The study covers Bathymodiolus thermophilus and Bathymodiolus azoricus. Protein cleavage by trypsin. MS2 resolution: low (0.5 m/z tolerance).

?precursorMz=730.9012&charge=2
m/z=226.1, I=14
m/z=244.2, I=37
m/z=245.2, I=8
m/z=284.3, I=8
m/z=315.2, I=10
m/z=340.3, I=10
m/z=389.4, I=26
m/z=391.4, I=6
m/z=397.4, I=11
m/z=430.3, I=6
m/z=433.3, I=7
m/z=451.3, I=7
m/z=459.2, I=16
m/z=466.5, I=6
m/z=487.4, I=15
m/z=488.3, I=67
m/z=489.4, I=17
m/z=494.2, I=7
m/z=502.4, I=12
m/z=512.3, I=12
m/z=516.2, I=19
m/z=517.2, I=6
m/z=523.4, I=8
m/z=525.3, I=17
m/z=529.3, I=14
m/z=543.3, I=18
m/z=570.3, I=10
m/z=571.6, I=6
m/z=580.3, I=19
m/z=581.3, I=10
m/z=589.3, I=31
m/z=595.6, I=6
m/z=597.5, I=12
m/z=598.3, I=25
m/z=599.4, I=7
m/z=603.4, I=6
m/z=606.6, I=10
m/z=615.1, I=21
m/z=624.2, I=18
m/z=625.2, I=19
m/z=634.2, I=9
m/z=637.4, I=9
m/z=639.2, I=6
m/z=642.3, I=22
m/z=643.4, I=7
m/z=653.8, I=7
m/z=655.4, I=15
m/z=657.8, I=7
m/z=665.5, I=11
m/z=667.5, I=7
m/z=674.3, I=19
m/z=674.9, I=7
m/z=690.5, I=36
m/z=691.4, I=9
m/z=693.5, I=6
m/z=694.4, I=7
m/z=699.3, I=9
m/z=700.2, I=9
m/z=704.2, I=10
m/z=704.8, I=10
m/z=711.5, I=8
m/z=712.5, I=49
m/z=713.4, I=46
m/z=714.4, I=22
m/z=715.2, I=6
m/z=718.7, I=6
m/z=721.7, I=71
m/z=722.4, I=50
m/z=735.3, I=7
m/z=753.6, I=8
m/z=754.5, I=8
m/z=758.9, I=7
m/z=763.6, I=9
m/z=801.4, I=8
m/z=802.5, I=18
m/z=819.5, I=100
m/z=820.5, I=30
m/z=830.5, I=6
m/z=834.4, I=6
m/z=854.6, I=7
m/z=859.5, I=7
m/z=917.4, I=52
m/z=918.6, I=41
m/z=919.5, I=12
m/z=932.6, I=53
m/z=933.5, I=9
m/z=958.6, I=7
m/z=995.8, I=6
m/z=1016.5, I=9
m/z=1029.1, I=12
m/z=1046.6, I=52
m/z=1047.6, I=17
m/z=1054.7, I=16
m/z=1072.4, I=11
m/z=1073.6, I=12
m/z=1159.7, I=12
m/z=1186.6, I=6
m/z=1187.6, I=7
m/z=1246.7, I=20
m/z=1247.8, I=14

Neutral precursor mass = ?
Computed: 1459.788 Da. Method: (m/z − 1.00728) × 2.

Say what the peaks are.
y3 at 389.4 | y4 at 502.4 | y5 at 589.3 | y6 at 690.5 | y7 at 819.5 | y8 at 932.6 | y9 at 1046.6 | y10 at 1159.7 | y11 at 1246.7 | y11^2+ at 624.2 | b5 at 529.3 | b6 at 642.3 | b11 at 1186.6 | y7-H2O at 801.4 | y7-NH3 at 802.5 | b3-H2O at 284.3 | b4-H2O at 397.4 | b5-NH3 at 512.3 | b7-H2O at 753.6 | b7-NH3 at 754.5 | b8-H2O at 854.6 | b10-H2O at 1054.7 | precursor-H2O^2+ at 721.7 | b6 isotope at 643.4 | y6 isotope at 691.4 | y7 isotope at 820.5 | y8 isotope at 933.5 | y9 isotope at 1047.6 | y11 isotope at 1247.8

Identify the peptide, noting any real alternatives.
1) LTSLNIETSLNQK - 99%

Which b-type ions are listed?
b5, b6 and b11.

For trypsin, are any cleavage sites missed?
Zero missed sites.

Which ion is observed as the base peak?
Peak at m/z 819.5, assigned y7: the last 7 residues (ETSLNQK), charge 1+.

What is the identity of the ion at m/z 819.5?
That peak, m/z 819.5, is y7: the last 7 residues (ETSLNQK), charge 1+.